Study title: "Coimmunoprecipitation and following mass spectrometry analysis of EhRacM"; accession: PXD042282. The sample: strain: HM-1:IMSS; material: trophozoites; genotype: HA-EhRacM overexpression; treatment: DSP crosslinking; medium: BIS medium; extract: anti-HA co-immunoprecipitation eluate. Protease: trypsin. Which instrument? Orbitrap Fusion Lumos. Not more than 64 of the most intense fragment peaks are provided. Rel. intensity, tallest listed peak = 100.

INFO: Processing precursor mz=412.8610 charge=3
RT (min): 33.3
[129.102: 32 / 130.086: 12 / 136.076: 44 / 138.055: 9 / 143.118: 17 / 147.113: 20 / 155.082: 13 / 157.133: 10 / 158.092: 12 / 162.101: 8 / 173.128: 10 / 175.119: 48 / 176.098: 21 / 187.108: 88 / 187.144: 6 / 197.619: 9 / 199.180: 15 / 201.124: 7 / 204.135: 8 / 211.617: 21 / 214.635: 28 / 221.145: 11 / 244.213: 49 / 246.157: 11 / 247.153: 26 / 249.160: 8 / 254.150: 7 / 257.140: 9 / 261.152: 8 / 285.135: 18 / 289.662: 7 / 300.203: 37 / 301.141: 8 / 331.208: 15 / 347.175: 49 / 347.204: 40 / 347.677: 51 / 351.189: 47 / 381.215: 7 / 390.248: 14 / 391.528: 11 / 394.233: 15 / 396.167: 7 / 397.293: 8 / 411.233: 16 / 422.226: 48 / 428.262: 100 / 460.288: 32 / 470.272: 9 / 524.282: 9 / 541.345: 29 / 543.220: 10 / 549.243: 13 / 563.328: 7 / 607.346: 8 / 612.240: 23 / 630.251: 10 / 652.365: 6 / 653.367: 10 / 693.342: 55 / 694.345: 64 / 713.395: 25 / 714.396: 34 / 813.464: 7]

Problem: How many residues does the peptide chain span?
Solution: The peptide is 10 residues long.

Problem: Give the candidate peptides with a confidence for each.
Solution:
1. HFEESM[Oxidation]ITAR | very high

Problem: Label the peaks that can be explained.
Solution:
158.092: y1-NH3
175.119: y1
246.157: y2
257.140: a2
285.135: b2
347.204: y3
391.528: prec-CH4SO 3+
396.167: b3-H2O
460.288: y4
543.220: b4
612.240: b5-H2O
630.251: b5
Apparently also in the isolation window: RGHAVGDIPGVR, charge 3, m/z 411.90; its peaks: y3 331.208, b3 351.189, b4 422.226, y4 428.262, y5 541.345, b7 693.342, y7 713.395